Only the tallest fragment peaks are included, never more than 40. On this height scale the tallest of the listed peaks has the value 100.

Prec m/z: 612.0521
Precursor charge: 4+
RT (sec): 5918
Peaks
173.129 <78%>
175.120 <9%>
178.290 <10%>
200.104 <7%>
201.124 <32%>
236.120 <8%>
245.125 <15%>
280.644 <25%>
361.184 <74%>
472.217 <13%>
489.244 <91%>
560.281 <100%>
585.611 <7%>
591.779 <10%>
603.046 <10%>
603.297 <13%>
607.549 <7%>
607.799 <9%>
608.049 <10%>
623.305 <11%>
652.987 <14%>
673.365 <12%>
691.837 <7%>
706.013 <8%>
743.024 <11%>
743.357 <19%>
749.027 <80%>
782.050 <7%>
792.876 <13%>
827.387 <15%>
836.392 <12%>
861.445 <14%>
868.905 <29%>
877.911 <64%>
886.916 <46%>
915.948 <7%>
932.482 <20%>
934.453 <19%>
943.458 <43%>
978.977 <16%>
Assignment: TVEDAVKEMLEHMASTLAQGER, probability 0.99
Molecular formula: C101H169N29O37S2; Mass error: +4.8 ppm; Precursor neutral mass: 2444.179 Da; Order not fixed by the main ion series: D4-V6, K7-E11, G20-E21
Annotated peaks:
mz,ion
175.12,y1
361.18,y3
489.24,y4
245.13,y4^2
560.28,y5
280.64,y5^2
673.37,y6
861.45,y8
932.48,y9
915.95,y16^2
706.01,y19^3
749.03,y20^3
782.05,y21^3
201.12,b2
623.31,b11^2
691.84,b12^2
792.88,b14^2
836.39,b15^2
886.92,b16^2
943.46,b17^2
978.98,b18^2
652.99,b18^3
472.22,y4-NH3
236.12,y4-H2O^2
827.39,b15-H2O^2
877.91,b16-H2O^2
934.45,b17-H2O^2
173.13,a2
607.55,precursor-H2O^4
607.80,precursor-NH3^4
200.10,int(AQ)
608.05,precursor-NH3^4 M+1

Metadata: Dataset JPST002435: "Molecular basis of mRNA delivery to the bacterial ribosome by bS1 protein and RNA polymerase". The biological source of the sample is Escherichia coli. Recorded for this sample: fraction: peptide SEC fraction 8. Peptides were generated by digestion with trypsin. The measurements used Orbitrap Fusion Lumos as the mass spectrometer and HCD for fragmentation.